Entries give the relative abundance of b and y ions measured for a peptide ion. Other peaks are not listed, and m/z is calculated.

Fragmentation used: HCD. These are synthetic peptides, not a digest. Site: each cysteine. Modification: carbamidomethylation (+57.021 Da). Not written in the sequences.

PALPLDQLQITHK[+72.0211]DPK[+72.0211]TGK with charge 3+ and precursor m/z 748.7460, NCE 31
147.113 <23> y1
169.097 <100> b2
204.134 <6> y2
282.181 <39> b3
305.182 <10> y3
379.234 <1> b4
505.298 <5> y4
527.780 <1> y8(2+)
602.351 <40> y5
607.345 <4> b6
634.846 <4> y10(2+)
664.372 <2> b12(2+)
698.875 <5> y11(2+)
717.378 <5> y6
735.404 <7> b7
755.417 <3> y12(2+)
870.470 <4> b15(2+)
876.960 <1> y14(2+)
917.494 <8> y7
933.502 <11> y15(2+)
970.528 <1> b16(2+)
982.028 <49> y16(2+)
1038.570 <8> y17(2+)
1054.553 <2> y8
1074.089 <1> y18(2+)
1155.600 <9> y9
1268.684 <6> y10
1396.743 <2> y11
1509.827 <3> y12
1642.880 <1> b14
1963.049 <1> y16

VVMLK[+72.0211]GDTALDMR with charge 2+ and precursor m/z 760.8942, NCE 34
175.119 <32> y1
199.144 <56> b2
306.159 <68> y2
330.185 <26> b3
421.186 <7> y3
443.269 <4> b4
534.270 <3> y4
539.763 <7> y9(2+)
596.306 <2> y10(2+)
605.308 <6> y5
706.355 <29> y6
821.382 <11> y7
878.404 <100> y8
916.481 <2> b8
1078.520 <57> y9
1191.604 <29> y10
1322.644 <22> y11

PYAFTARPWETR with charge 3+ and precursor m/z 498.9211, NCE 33
175.119 <23> y1
261.123 <16> b2
276.167 <40> y2
332.160 <6> b3
344.674 <1> y5(2+)
405.209 <2> y3
458.243 <8> y7(2+)
508.767 <7> y8(2+)
582.301 <24> y9(2+)
591.289 <1> y4
617.820 <100> y10(2+)
688.341 <21> y5
699.352 <99> y11(2+)

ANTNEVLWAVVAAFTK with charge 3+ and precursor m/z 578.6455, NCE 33
147.113 <22> y1
186.087 <18> b2
248.160 <42> y2
287.135 <7> b3
318.689 <5> y6(2+)
395.229 <31> y3
466.266 <46> y4
530.221 <25> b5
537.303 <100> y5
629.289 <12> b6
636.372 <100> y6
735.440 <80> y7
742.373 <14> b7
806.477 <68> y8
928.452 <6> b8
992.556 <22> y9
999.489 <12> b9
1105.641 <9> y10

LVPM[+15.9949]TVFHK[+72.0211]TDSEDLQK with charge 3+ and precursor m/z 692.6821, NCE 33
147.113 <100> y1
213.160 <75> b2
275.171 <27> y2
388.255 <37> y3
503.282 <19> y4
568.278 <13> y9(2+)
636.807 <30> y10(2+)
710.341 <12> y11(2+)
719.357 <39> y6
759.875 <17> y12(2+)
810.399 <58> y13(2+)
834.384 <37> y7
883.917 <33> y14(2+)
901.438 <45> b15(2+)
932.443 <47> y15(2+)
935.432 <97> y8
1135.548 <54> y9
1272.607 <37> y10
1419.675 <29> y11

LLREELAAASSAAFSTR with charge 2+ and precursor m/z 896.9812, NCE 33
175.119 <100> y1
227.175 <24> b2
276.167 <15> y2
383.277 <43> b3
606.833 <13> b12(2+)
641.362 <36> b5
652.341 <13> y6
783.897 <29> y15(2+)
825.483 <28> b7
826.405 <32> y8
967.557 <18> b9
968.480 <90> y10
1039.517 <90> y11
1152.601 <46> y12
1212.658 <28> b12
1281.643 <40> y13
1283.695 <38> b13
1410.686 <82> y14
1430.764 <20> b14

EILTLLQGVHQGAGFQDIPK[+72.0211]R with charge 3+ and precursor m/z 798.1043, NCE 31
175.119 <24> y1
236.648 <8> y3(2+)
243.134 <82> b2
356.218 <22> b3
375.235 <5> y2
457.266 <17> b4
472.288 <100> y3
570.350 <10> b5
585.372 <71> y4
644.836 <2> y11(2+)
680.883 <2> b13(2+)
700.399 <34> y5
709.394 <2> b14(2+)
713.365 <36> y12(2+)
791.410 <30> y14(2+)
828.457 <21> y6
855.440 <16> y15(2+)
904.471 <11> b17(2+)
911.982 <61> y16(2+)
961.013 <6> b18(2+)
967.582 <1> b9
968.524 <44> y17(2+)
975.526 <8> y7
1019.047 <48> y18(2+)
1032.547 <31> y8
1075.589 <52> y19(2+)
1103.584 <6> y9
1104.641 <1> b10
1109.597 <2> b20(2+)
1160.606 <48> y10
1288.664 <24> y11
1425.723 <23> y12
1524.792 <3> y13
1581.813 <8> y14

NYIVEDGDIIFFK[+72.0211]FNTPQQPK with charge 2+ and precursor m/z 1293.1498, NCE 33
147.113 <8> y1
244.166 <17> y2
278.114 <77> b2
372.224 <7> y3
391.198 <100> b3
490.266 <14> b4
500.283 <2> y4
597.336 <83> y5
619.309 <4> b5
698.383 <14> y6
734.336 <1> b6
791.357 <3> b7
812.426 <18> y7
906.384 <8> b8
959.495 <23> y8
1019.468 <5> b9
1132.552 <2> b10
1159.611 <14> y9
1306.679 <14> y10
1453.747 <24> y11
1566.832 <11> y12
1679.916 <2> y13
1851.964 <1> y15
1966.991 <1> y16